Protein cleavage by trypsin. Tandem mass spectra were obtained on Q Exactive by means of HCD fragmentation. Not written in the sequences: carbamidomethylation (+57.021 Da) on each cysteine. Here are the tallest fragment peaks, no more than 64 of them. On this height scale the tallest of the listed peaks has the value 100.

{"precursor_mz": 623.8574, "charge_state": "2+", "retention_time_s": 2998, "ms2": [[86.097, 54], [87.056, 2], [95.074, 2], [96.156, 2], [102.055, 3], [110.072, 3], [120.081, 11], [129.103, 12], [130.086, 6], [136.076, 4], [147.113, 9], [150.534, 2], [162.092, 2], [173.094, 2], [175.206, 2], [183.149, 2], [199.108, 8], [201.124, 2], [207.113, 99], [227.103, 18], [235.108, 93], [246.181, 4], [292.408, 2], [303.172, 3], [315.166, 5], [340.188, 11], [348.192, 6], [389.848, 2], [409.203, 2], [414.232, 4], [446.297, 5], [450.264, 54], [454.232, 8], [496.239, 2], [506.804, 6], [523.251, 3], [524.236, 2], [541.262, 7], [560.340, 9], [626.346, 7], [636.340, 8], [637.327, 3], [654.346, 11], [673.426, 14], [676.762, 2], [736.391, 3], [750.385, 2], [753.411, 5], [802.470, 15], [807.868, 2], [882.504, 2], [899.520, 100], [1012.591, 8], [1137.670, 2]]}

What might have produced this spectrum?
SFLPEINSLVK
Reliability: 0.99

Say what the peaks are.
immonium L/I 86.10, immonium N 87.06, immonium E 102.06, immonium F 120.08, y1-H2O 129.10, y1-NH3 130.09, y1 147.11, internal PE-CO 199.11, internal SL 201.12, a2 207.11, internal PE 227.10, b2 235.11, y2 246.18, internal INS 315.17, internal LPE 340.19, b3 348.19, internal NSLV 414.23, y4 446.30, y8 2+ 450.26, internal PEIN 454.23, y9 2+ 506.80, internal PEINS 541.26, y5 560.34, internal PEINSL 654.35, y6 673.43, y7 802.47, y8 899.52

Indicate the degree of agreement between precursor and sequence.
Calculation gives m/z 623.8557, hence an error of +2.7 ppm.

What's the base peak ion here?
m/z 899.520, ion y8, the last 8 residues (PEINSLVK), charge 1+.

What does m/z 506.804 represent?
m/z 506.804 is assigned as y9 2+, that is, the last 9 residues (LPEINSLVK), charge 2+.

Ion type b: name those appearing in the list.
b2 and b3.